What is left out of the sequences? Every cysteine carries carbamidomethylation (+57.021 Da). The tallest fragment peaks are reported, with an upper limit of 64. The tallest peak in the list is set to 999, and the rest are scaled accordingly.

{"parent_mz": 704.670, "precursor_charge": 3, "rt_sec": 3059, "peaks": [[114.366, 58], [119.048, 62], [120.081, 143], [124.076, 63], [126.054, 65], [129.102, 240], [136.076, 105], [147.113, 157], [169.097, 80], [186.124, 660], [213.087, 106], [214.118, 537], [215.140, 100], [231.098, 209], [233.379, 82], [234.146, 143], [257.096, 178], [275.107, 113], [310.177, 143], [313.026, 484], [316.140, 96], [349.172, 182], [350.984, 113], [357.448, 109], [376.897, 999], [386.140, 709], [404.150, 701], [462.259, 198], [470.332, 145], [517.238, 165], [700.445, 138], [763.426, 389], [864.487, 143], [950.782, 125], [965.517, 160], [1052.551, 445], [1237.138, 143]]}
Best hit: (ac)-MTEITAEGNASTTTTVIDSK - confident, 99%
Theoretical neutral mass: 2110.9940 Da
Intensity explained: 48%
Protein: Triadin (TRDN, Q13061)
Species: Homo sapiens
Residues whose order the peaks leave open: M1-T2, T5-A10, T14-V16
Fragment ions: y1-H2O = 129.102 | y1 = 147.113 | internal TE-H2O = 213.087 | internal IT = 215.140 | internal TE = 231.098 | y2 = 234.146 | b2-H2O = 257.096 | b2 = 275.107 | y3 = 349.172 | b3-H2O = 386.140 | b3 = 404.150 | y4 = 462.259 | b4 = 517.238 | y7 = 763.426 | y9 = 965.517 | y10 = 1052.551

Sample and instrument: This one is from Homo sapiens. The peptides result from digestion with trypsin. Spectra were acquired by HCD fragmentation.